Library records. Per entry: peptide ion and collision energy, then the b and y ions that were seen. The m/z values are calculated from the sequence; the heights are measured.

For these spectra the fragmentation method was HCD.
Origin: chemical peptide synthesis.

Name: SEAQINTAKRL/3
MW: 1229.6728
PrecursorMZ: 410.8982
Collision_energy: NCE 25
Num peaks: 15
217.08 24 b2+
288.12 2 b3+
288.20 1 y2+
294.70 1 y5++
351.72 4 y6++
408.26 14 y7++
416.18 1 b4+
416.30 2 y3+
472.29 12 y8++
487.34 3 y4+
507.81 100 y9++
572.33 10 y10++
588.38 4 y5+
702.43 12 y6+
815.51 11 y7+

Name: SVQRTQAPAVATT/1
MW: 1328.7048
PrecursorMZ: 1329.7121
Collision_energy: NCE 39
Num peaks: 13
187.11 57 b2+
221.11 16 y2+
315.17 66 b3+
471.27 100 b4+
559.31 46 y6+
572.32 58 b5+
700.37 52 b6+
771.41 47 b7+
939.50 13 b9+
1015.55 12 y10+
1038.57 9 b10+
1109.61 11 b11+
1210.65 21 b12+

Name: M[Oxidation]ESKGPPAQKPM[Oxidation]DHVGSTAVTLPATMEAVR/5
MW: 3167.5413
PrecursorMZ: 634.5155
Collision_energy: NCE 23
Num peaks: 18
175.12 5 y1+
274.19 3 y2+
303.16 2 y5++
345.22 5 y3+
353.68 3 y6++
437.73 100 y8++
474.27 14 y4+
494.27 8 y9++
574.94 3 b16+++
605.31 17 y5+
637.63 10 b18+++
661.31 35 b19+++
694.33 43 b20+++
706.36 25 y6+
728.01 61 b21+++
765.71 11 b22+++
777.39 13 y7+
874.45 66 y8+

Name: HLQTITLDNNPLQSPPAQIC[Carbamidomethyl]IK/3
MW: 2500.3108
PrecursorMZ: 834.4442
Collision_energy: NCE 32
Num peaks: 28
147.11 14 y1+
251.15 15 b2+
260.20 5 y2+
379.21 5 b3+
415.23 4 y7++
420.23 13 y3+
463.76 34 y8++
480.26 9 b4+
533.31 8 y4+
575.80 29 b10++
593.34 18 b5+
624.32 8 b11++
661.37 4 y5+
676.37 15 y12++
694.39 13 b6+
732.41 7 y6+
733.40 3 y13++
807.47 12 b7+
829.46 24 y7+
922.50 11 b8+
926.51 100 y8+
1013.54 45 y9+
1036.54 17 b9+
1141.60 12 y10+
1150.59 43 b10+
1254.69 3 y11+
1351.74 6 y12+
1360.72 4 b12+

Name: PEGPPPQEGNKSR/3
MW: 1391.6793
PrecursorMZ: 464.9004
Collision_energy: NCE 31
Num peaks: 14
175.12 40 y1+
227.10 52 b2+
381.18 39 b4+
458.24 37 y8++
478.23 48 b5+
506.76 100 y9++
555.29 87 y10++
561.31 37 y5+
583.80 31 y11++
648.32 30 y12++
690.35 43 y6+
818.41 26 y7+
915.46 66 y8+
1012.52 97 y9+

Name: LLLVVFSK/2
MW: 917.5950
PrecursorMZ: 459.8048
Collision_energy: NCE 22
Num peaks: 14
147.11 1 y1+
227.18 45 b2+
234.14 2 y2+
340.26 7 b3+
346.72 5 y6++
381.21 4 y3+
403.26 2 y7++
439.33 2 b4+
480.28 11 y4+
538.40 1 b5+
579.35 21 y5+
685.46 1 b6+
692.43 100 y6+
805.52 12 y7+

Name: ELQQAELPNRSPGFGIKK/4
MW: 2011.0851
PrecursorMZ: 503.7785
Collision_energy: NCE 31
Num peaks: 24
147.11 7 y1+
198.13 2 y5+++
223.16 1 y4++
243.13 4 b2+
275.21 5 y2+
296.69 1 y5++
371.19 2 b3+
373.73 2 y7++
400.90 16 y11+++
438.59 5 y12+++
445.31 4 y4+
499.25 2 b4+
505.29 1 y14+++
570.29 3 b5+
600.85 100 y11++
649.40 2 y6+
657.39 17 y12++
699.33 3 b6+
721.91 9 y13++
746.46 2 y7+
757.43 8 y14++
821.46 1 y15++
833.49 1 y8+
909.47 1 b8+

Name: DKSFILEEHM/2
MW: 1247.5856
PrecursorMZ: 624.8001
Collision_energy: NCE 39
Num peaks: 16
150.06 4 y1+
244.13 40 b2+
287.12 100 y2+
331.16 19 b3+
416.16 26 y3+
478.23 6 b4+
545.20 17 y4+
567.29 1 y9++
591.31 3 b5+
658.29 24 y5+
704.40 1 b6+
771.37 11 y6+
833.44 1 b7+
918.44 7 y7+
962.48 1 b8+
1005.47 11 y8+

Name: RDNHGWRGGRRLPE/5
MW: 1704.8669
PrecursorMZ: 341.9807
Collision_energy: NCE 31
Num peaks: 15
148.06 2 y1+
245.11 36 y2+
262.12 6 b4++
272.14 75 b2+
290.63 2 b5++
364.21 2 y6++
376.21 6 y9+++
383.67 1 b6++
386.18 49 b3+
392.72 22 y7++
395.22 100 y10+++
440.91 19 y11+++
514.30 2 y4+
517.26 1 y13+++
592.33 3 y10++

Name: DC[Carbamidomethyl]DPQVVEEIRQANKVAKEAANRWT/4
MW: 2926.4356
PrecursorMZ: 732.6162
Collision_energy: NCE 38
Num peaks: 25
120.07 54 y1+
276.06 82 b2+
391.09 41 b3+
488.25 16 y8++
523.77 13 y9++
576.29 9 y4+
647.33 33 y5+
705.37 16 y18+++
718.36 82 y6+
738.40 37 y19+++
771.42 18 y20+++
793.92 13 y14++
846.46 38 y22+++
847.41 100 y7+
871.97 11 y15++
928.52 28 y16++
975.50 41 y8+
993.04 20 y17++
1046.54 93 y9+
1057.56 50 y18++
1107.09 82 y19++
1145.61 26 y10+
1156.63 78 y20++
1220.66 22 y21++
1387.74 10 y12+

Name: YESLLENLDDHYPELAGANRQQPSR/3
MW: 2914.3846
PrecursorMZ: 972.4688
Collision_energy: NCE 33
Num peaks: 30
175.12 8 y1+
293.11 36 b2+
359.20 7 y3+
380.15 34 b3+
487.26 3 y4+
493.23 4 b4+
507.27 4 y9++
542.78 2 y10++
599.33 9 y11++
606.31 2 b5+
615.32 5 y5+
663.85 2 y12++
712.37 43 y13++
735.36 1 b6+
793.91 24 y14++
862.43 100 y15++
919.95 39 y16++
977.46 29 y17++
1013.52 2 y9+
1034.00 13 y18++
1084.56 1 y10+
1091.03 23 y19++
1155.55 33 y20++
1197.64 3 y11+
1212.09 20 y21++
1268.63 5 y22++
1312.15 12 y23++
1329.60 2 b11+
1376.67 1 y24++
1423.74 4 y13+

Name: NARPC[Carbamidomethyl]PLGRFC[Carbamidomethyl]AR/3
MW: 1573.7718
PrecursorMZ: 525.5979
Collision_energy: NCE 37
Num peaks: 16
175.12 51 y1+
186.09 11 b2+
246.16 6 y2+
300.14 13 b5++
342.19 12 b3+
406.19 6 y3+
440.23 6 y7++
488.76 19 y8++
511.77 8 b9++
553.26 19 y4+
568.78 10 y9++
599.27 40 b5+
617.30 100 y10++
665.32 8 b11++
700.84 6 b12++
809.41 5 b7+

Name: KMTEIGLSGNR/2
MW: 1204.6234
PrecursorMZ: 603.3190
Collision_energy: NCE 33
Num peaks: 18
175.12 4 y1+
260.14 6 b2+
289.16 1 y2+
346.18 2 y3+
361.19 2 b3+
433.22 6 y4+
490.23 3 b4+
546.30 4 y5+
603.32 100 b5+
603.32 100 y6+
660.34 1 b6+
716.40 17 y7+
773.42 1 b7+
845.45 10 y8+
860.45 1 b8+
946.50 41 y9+
1031.52 1 b10+
1077.54 23 y10+

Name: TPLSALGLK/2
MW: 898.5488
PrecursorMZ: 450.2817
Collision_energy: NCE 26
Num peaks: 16
147.11 5 y1+
199.11 15 b2+
260.20 1 y2+
312.19 6 b3+
317.22 4 y3+
351.23 4 y7++
399.22 2 b4+
399.76 100 y8++
430.30 4 y4+
470.26 1 b5+
501.34 8 y5+
588.37 42 y6+
640.37 1 b7+
701.46 49 y7+
753.45 1 b8+
798.51 14 y8+